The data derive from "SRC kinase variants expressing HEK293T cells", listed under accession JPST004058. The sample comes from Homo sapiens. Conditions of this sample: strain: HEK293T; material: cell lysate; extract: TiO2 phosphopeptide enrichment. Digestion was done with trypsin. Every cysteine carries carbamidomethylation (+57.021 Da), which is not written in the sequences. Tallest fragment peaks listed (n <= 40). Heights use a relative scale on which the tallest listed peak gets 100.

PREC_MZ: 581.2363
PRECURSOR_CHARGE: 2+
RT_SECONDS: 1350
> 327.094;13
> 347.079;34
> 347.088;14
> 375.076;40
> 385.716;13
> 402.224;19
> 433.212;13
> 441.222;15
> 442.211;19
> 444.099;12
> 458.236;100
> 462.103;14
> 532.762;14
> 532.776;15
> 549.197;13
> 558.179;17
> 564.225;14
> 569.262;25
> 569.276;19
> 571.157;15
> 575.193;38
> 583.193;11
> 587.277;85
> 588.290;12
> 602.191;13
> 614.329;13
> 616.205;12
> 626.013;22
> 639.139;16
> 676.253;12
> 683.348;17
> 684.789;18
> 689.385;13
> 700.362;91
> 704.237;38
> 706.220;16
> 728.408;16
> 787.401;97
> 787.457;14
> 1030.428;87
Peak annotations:
y4+ 458.236
y5+ +E 587.277
y6+ +I 700.362
y7+ +S 787.401
y8+ +Y[+79.9663] 1030.428
b2+ +MY[+79.9663] 375.076
b4+ +SI 575.193
b5+ +E 704.237
y5-H2O+ 569.262
b3-H2O+ 444.099
a2+ 347.079
Candidate sequences:
  MY[+79.9663]SIEPADR, near certain, 99%
Modified residues: phosphorylation on Y2
Molecular formula: C46H73N12O19PS
Mass error: +0.6 ppm
Species: Homo sapiens
Order not shown by the fragments: P6-R9